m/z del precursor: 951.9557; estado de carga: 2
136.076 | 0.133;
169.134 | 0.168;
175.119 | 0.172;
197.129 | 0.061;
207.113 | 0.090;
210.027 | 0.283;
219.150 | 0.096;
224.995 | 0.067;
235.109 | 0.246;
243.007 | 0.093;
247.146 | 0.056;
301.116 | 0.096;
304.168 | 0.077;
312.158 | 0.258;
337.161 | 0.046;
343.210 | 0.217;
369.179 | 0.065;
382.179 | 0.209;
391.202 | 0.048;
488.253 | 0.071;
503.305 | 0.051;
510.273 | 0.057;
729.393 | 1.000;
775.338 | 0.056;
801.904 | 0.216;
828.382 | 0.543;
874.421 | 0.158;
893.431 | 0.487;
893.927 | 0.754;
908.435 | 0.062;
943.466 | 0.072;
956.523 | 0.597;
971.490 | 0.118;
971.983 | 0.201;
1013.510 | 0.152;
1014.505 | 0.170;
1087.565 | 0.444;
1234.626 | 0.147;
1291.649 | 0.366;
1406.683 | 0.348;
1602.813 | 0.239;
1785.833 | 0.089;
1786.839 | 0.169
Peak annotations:
- 175.12: y1
- 729.39: y6
- 956.52: y9
- 1087.57: y10
- 1234.63: y11
- 1291.65: y12
- 1406.68: y13
- 1602.81: y15
- 801.90: y15 2+
- 301.12: b3
- 169.13: internal PV-CO
- 197.13: internal PV
- 312.16: internal PVD
- 369.18: internal PVDG
Proposed peptide: DGQPVDGFMGAVPESQIR, probability 90%
Mods: none; Calculated monoisotopic mass: 1901.8942 Da; Precursor error: +1.4 ppm; Backbone bonds with an ion: 8 of 17; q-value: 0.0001; Residues whose order the peaks leave open: D1-Q3, P4-V5, G10-V12, P13-I17

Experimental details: Digestion enzyme: trypsin. MS instrument: Q Exactive.